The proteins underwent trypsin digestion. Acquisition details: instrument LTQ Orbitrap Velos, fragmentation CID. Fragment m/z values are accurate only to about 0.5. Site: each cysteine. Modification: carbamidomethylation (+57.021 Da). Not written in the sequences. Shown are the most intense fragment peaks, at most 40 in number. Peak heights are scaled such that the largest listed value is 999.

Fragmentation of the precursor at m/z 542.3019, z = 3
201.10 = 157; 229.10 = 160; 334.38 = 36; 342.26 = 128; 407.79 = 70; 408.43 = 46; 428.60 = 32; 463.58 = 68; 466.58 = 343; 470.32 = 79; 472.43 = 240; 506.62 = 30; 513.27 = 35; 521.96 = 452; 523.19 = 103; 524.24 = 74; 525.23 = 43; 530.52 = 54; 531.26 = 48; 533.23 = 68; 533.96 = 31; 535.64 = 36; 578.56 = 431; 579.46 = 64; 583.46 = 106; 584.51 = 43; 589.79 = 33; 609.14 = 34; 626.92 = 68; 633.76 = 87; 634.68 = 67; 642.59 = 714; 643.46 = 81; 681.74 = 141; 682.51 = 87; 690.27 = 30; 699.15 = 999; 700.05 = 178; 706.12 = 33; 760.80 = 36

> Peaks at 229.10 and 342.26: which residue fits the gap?
The difference is 113.16, which corresponds to leucine or isoleucine (L/I), residue mass 113.08.

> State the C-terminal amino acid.
R = arginine.

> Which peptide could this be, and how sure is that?
1. DLLQLVEFHQLNR (confidence 0.99)

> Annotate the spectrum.
a2: 201.10
b2: 229.10
y5++: 334.38
b3: 342.26
y6++: 407.79
y11+++: 466.58
b4: 470.32
y7++: 472.43
y8++: 521.96
y9++: 578.56
b5: 583.46
b5 isotope: 584.51
y10++: 642.59
y11++: 699.15